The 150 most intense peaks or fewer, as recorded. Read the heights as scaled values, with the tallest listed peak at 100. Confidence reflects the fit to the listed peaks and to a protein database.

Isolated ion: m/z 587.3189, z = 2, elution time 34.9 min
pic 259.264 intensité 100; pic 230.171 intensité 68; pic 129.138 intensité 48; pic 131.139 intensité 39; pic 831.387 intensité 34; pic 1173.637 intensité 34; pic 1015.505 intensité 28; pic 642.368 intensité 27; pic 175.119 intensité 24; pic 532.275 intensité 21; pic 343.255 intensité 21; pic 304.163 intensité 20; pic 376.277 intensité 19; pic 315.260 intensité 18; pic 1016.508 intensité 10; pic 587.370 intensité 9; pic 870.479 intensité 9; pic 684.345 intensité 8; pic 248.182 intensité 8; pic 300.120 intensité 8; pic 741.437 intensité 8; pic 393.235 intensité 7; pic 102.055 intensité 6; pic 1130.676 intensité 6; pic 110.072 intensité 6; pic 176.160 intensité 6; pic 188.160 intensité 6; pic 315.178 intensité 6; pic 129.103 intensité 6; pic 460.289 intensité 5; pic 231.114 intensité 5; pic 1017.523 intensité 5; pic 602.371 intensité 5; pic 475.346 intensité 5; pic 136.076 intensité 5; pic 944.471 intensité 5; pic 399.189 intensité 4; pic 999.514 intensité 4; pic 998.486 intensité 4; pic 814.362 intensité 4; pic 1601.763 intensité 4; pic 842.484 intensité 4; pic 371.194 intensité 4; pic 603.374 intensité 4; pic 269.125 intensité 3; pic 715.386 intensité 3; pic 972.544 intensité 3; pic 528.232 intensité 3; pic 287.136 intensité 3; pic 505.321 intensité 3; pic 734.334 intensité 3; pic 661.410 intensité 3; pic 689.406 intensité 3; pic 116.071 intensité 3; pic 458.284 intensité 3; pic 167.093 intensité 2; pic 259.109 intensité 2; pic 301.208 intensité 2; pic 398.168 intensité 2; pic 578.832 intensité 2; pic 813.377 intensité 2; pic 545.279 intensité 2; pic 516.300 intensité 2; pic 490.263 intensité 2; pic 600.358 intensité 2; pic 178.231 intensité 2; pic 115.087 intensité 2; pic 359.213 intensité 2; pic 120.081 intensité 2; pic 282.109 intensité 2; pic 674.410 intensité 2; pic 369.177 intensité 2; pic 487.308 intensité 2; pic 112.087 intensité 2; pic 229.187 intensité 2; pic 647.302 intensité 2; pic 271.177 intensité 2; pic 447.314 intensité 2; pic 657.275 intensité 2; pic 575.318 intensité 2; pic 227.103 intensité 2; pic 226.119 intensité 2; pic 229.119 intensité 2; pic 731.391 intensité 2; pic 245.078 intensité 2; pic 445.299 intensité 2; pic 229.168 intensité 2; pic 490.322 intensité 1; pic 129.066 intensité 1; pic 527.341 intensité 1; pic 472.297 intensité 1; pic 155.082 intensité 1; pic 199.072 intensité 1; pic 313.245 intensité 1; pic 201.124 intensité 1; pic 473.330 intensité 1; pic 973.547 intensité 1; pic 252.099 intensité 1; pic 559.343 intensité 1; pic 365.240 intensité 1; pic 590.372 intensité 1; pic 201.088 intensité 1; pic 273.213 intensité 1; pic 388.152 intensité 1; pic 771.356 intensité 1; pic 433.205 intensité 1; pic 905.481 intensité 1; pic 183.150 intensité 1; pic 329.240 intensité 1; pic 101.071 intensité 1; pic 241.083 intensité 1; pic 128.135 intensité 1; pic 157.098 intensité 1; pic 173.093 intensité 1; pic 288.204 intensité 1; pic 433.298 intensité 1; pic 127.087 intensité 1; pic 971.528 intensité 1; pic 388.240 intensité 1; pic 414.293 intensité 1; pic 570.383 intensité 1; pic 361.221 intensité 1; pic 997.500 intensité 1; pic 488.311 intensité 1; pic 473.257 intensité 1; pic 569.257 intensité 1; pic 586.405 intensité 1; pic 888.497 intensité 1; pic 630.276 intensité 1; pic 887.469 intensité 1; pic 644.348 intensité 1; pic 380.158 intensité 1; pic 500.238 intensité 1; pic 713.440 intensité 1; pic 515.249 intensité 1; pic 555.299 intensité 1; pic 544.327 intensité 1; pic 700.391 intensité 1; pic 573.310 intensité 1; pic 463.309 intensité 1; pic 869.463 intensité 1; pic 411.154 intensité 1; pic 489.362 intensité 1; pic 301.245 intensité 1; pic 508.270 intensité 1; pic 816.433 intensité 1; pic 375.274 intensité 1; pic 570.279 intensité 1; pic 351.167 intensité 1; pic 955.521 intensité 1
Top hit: [TMT6plex]-LPSDVEER
Posterior probability: 0.99
Modified residues: a TMT 6/10/11-plex tag on the N-terminus | Mass error: -0.6 ppm | Share of listed intensity explained: 51% | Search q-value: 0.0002 | Neutral mass: 1172.623 Da
Labelled peaks: intact tag = 230.171, reporter = 129.138, reporter = 131.139, y7 = 831.387, prec = 1173.637, b4 = 642.368, y1 = 175.119, y4 = 532.275, b1 = 343.255, y2 = 304.163, a1 = 315.260, b6 = 870.479, int. PSD = 300.120, b5 = 741.437, immonium E = 102.055, int. PSDV = 399.189, b7 = 999.514, y7-NH3 = 814.362, a6 = 842.484, int. PSDVE = 528.232, y2-NH3 = 287.136, y6 = 734.334, y7-H2O = 813.377, int. PSD-H2O = 282.109, immonium R-NH3 = 112.087, y5 = 647.302, int. PSDVEE = 657.275, b3 = 527.341, y3 = 433.205, reporter = 128.135, a7 = 971.528, y5-NH3 = 630.276, a5 = 713.440, y4-NH3 = 515.249

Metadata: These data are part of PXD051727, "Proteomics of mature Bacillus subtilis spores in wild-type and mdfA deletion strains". organism=Bacillus subtilis PY79. The digesting enzyme was trypsin. Analysis was carried out on Orbitrap Fusion.